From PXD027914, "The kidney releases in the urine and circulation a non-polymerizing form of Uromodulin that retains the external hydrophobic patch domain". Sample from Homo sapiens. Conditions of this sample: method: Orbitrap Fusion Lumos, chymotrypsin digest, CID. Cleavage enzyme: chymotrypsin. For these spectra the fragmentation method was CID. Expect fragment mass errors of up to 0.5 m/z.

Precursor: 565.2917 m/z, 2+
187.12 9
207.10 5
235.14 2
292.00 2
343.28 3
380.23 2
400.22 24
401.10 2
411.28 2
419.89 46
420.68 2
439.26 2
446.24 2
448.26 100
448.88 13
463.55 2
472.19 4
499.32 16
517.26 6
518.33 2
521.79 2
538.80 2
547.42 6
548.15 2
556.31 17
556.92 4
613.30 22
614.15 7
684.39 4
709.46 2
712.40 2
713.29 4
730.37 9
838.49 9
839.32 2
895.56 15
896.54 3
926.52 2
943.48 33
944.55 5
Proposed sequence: SFGPGANVGRPA
Confidence in the match: firm
Not ruled out: none found
Modifications: none
Monoisotopic mass: 1128.5676 Da
Error: +1.1 ppm
Explained intensity: 87%
Bond coverage: 8 of 11
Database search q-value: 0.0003
Source protein: Collagen alpha-1(XV) chain (COL15A1, P39059)
Protein's organism: Homo sapiens
Measured neutral mass: 1128.569 Da
Specificity: one end was not made by the enzyme
Order not shown by the fragments: S1-F2, P4-G5, P11-A12
What each peak is:
187.12 9 y2+
207.10 5 a2+
235.14 2 b2+
292.00 2 b3+
343.28 3 y3+
380.23 2 none
400.22 24 y4+
401.10 2 y4+ 13C
411.28 2 none
419.89 46 y9++
420.68 2 none
439.26 2 none
446.24 2 b5+
448.26 100 y10++
448.88 13 none
463.55 2 none
472.19 4 none
499.32 16 y5+
517.26 6 b6+
518.33 2 b6+ 13C
521.79 2 none
538.80 2 none
547.42 6 none
548.15 2 none
556.31 17 p-H2O++
556.92 4 none
613.30 22 y6+ or b7-H2O+
614.15 7 none
684.39 4 y7+
709.46 2 none
712.40 2 b8-H2O+
713.29 4 b8-NH3+
730.37 9 b8+
838.49 9 y9+
839.32 2 y9+ 13C
895.56 15 y10+
896.54 3 y10+ 13C
926.52 2 b10-NH3+
943.48 33 b10+
944.55 5 b10+ 13C